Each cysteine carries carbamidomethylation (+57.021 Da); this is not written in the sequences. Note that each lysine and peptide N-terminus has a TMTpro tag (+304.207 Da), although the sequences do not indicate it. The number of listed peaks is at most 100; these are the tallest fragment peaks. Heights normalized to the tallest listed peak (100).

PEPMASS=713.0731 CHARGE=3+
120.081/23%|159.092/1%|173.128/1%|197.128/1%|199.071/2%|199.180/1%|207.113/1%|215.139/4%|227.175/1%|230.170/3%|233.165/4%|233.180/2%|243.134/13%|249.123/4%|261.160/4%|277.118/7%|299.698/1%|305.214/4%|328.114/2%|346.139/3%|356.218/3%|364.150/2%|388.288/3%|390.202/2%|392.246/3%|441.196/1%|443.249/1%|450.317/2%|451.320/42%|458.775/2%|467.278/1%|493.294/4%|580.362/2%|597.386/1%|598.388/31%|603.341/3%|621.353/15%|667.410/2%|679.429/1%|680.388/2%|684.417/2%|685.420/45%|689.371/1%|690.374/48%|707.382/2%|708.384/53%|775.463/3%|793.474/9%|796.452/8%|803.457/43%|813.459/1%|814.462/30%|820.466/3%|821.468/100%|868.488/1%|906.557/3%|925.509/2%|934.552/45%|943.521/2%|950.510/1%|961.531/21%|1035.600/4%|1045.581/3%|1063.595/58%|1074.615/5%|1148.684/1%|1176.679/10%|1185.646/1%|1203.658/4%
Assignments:
| m/z | ion |
|---|---|
| 120.081 | F immonium |
| 199.180 | internal LI-CO |
| 215.139 | internal IE-CO |
| 227.175 | internal LI |
| 233.165 | internal LF-CO |
| 243.134 | internal IE |
| 249.123 | internal FE-CO |
| 261.160 | internal LF |
| 277.118 | internal FE |
| 299.698 | y2++ |
| 305.214 | tag ion |
| 346.139 | internal FES-H2O |
| 356.218 | internal LIE |
| 364.150 | internal FES |
| 390.202 | internal ELF |
| 392.246 | b1 |
| 443.249 | internal SLIE |
| 451.320 | y1 |
| 493.294 | b2 |
| 598.388 | y2 |
| 603.341 | b3-H2O |
| 621.353 | b3 |
| 667.410 | y3-H2O |
| 680.388 | a4 |
| 685.420 | y3 |
| 690.374 | b4-H2O |
| 708.384 | b4 |
| 793.474 | a5 |
| 796.452 | y4-H2O |
| 803.457 | b5-H2O |
| 814.462 | y4 |
| 821.468 | b5 |
| 906.557 | a6 |
| 934.552 | b6 |
| 943.521 | y5-H2O |
| 961.531 | y5 |
| 1035.600 | a7 |
| 1045.581 | b7-H2O |
| 1063.595 | b7 |
| 1074.615 | y6 |
| 1148.684 | a8 |
| 1176.679 | b8 |
| 1185.646 | y7-H2O |
| 1203.658 | y7 |
Candidate: STQSLIELFESFK
Conf.: very strong
Elemental formula: C86[13C]14H159N17[15N]4O29
Calculated monoisotopic mass: 2136.1964 Da
Mass error: +0.5 ppm
Matched intensity: 94%
Bond coverage: 12 of 12
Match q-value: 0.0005
Protein's organism: Rattus norvegicus
Precursor neutral mass: 2136.197 Da
Cleavage: one end was not made by the enzyme
Residues whose order the peaks leave open: none

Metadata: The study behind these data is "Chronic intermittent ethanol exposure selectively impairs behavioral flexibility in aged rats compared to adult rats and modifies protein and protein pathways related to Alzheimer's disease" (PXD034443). Sample: Rattus norvegicus. Sample details: material: hippocampus; time: aged (70 weeks old at start); tmt mix: ethanol gavage and water gavage rats; fraction: 5. The peptides result from digestion with trypsin. Instrument for these spectra: Q Exactive HF.